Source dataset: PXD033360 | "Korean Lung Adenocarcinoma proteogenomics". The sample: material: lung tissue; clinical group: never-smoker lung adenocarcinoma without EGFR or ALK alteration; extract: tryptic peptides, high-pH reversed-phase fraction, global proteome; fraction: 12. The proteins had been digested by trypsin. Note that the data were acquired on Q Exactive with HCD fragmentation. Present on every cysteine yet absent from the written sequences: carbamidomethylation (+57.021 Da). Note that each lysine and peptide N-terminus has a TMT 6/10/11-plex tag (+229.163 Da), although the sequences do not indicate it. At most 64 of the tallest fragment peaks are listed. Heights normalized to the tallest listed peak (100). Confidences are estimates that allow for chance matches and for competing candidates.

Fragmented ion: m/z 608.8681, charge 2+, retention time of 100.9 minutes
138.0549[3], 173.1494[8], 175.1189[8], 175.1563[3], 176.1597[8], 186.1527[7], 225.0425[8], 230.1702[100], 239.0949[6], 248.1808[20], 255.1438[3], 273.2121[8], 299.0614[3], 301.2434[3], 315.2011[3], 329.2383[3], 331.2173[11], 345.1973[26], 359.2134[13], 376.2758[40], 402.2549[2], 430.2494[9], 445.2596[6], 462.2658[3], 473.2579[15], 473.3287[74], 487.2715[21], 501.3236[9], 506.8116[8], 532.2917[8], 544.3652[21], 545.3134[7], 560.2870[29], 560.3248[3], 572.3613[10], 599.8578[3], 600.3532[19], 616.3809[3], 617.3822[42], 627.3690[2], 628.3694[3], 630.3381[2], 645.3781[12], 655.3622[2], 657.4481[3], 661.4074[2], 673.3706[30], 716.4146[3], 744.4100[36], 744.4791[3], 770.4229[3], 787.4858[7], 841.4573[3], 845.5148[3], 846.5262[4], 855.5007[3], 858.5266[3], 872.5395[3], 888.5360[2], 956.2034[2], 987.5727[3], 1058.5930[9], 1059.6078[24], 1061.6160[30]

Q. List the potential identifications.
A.
* DQSIAPK | 99%

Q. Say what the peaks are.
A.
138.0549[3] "?", 173.1494[8] "?", 175.1189[8] "?", 175.1563[3] "?", 176.1597[8] "?", 186.1527[7] "?", 225.0425[8] "?", 230.1702[100] "tag ion", 239.0949[6] "?", 248.1808[20] "?", 255.1438[3] "?", 273.2121[8] "?", 299.0614[3] "?", 301.2434[3] "?", 315.2011[3] "?", 329.2383[3] "?", 331.2173[11] "?", 345.1973[26] "b1", 359.2134[13] "?", 376.2758[40] "y1", 402.2549[2] "?", 430.2494[9] "?", 445.2596[6] "a2", 462.2658[3] "?", 473.2579[15] "b2", 473.3287[74] "y2", 487.2715[21] "?", 501.3236[9] "?", 506.8116[8] "?", 532.2917[8] "a3", 544.3652[21] "y3", 545.3134[7] "?", 560.2870[29] "b3", 560.3248[3] "?", 572.3613[10] "?", 599.8578[3] "precursor-H2O^2+", 600.3532[19] "precursor-NH3^2+", 616.3809[3] "?", 617.3822[42] "?", 627.3690[2] "?", 628.3694[3] "?", 630.3381[2] "?", 645.3781[12] "a4", 655.3622[2] "b4-H2O", 657.4481[3] "y4", 661.4074[2] "?", 673.3706[30] "b4", 716.4146[3] "a5", 744.4100[36] "b5", 744.4791[3] "y5", 770.4229[3] "?", 787.4858[7] "?", 841.4573[3] "b6", 845.5148[3] "?", 846.5262[4] "?", 855.5007[3] "?", 858.5266[3] "?", 872.5395[3] "y6", 888.5360[2] "?", 956.2034[2] "?", 987.5727[3] "?", 1058.5930[9] "?", 1059.6078[24] "?", 1061.6160[30] "?"

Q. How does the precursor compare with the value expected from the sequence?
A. Theoretical m/z = 608.8687, thus error = -1.0 ppm.

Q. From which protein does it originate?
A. Dolichyl-diphosphooligosaccharide--protein glycosyltransferase subunit 2 (RPN2, P04844), residues 386 to 392.